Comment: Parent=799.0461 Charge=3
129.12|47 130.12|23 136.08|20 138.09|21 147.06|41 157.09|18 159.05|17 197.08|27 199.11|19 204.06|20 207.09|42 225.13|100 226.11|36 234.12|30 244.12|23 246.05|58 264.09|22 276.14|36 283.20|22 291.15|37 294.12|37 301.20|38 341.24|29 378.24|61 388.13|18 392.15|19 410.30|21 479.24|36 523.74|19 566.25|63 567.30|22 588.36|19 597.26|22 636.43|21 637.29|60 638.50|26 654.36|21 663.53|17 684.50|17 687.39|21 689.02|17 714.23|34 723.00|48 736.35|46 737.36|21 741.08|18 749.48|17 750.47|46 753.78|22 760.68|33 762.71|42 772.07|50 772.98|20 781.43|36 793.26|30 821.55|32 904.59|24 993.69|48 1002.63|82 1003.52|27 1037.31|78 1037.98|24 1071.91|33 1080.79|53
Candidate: HSS[+79.9663]PVGRPSVGSASSSVVASTSGSK
Match confidence: tentative, 45%
Runners-up: HSSPVGRPSVGSASS[+79.9663]SVVASTSGSK [speculative, 15%]; HSSPVGRPSVGSAS[+79.9663]SSVVASTSGSK [speculative, 15%]; HSSPVGRPSVGS[+79.9663]ASSSVVASTSGSK [speculative, 10%]
The site of the modification is ambiguous.
Precursor neutral mass: 2394.116 Da
Fragment ions for the leading candidate: 147.06 -> y1, 234.12 -> y2, 291.15 -> y3, 378.24 -> y4, 479.24 -> y5, 566.25 -> y6, 637.29 -> y7, 736.35 -> y8, 749.48 -> y17²⁺, 904.59 -> y20²⁺, 636.43 -> y21³⁺, 1002.63 -> y22²⁺, 225.13 -> b2, 392.15 -> b3, 410.30 -> b12³⁺, 750.47 -> b24³⁺, 129.12 -> y1-H2O, 207.09 -> b2-H2O, 294.12 -> b3-H3PO4, 197.08 -> a2, 793.26 -> parent-H2O³⁺, 567.30 -> y6+i

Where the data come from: Species: Mus musculus. Spectra were acquired on Orbitrap Fusion Lumos. Low-resolution MS/MS; allow 0.5 m/z on fragment masses.